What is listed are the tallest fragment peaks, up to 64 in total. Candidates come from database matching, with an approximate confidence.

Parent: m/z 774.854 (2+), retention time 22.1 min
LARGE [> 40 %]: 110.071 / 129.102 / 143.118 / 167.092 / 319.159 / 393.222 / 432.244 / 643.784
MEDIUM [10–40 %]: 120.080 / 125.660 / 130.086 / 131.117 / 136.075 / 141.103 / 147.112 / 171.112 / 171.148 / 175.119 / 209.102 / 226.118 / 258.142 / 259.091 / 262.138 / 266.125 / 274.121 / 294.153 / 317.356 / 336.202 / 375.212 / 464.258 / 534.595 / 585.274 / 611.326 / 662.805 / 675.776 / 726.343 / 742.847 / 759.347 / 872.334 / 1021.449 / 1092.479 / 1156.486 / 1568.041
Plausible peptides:
* VVH[Carbamidomethyl]AFDM[Oxidation]EDLGDK - 0.70
Neutral mass: 1547.693 Da
What each peak is:
110.07  immonium H
120.08  immonium F
129.10  y1-H2O
130.09  y1-NH3
147.11  y1
171.15  a2
262.14  y2
319.16  y3
375.21  b3-H2O
393.22  b3
432.24  y4
464.26  b4
611.33  b5
643.78  y11-CH4SO++
675.78  y11++
726.34  b6
742.85  precursor-CH4SO++
759.35  y7-CH4SO
1092.48  y10-CH4SO
1156.49  y10

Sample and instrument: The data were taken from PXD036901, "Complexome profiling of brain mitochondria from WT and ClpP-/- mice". Sample origin: Mus musculus. Sample details: run type: fraction series; material: brain mitochondria; genotype: Clpp knockout; extract: digitonin-solubilised mitochondrial complexes. Digested with trypsin. The fragmentation method was HCD, and the measurements were made on Q Exactive.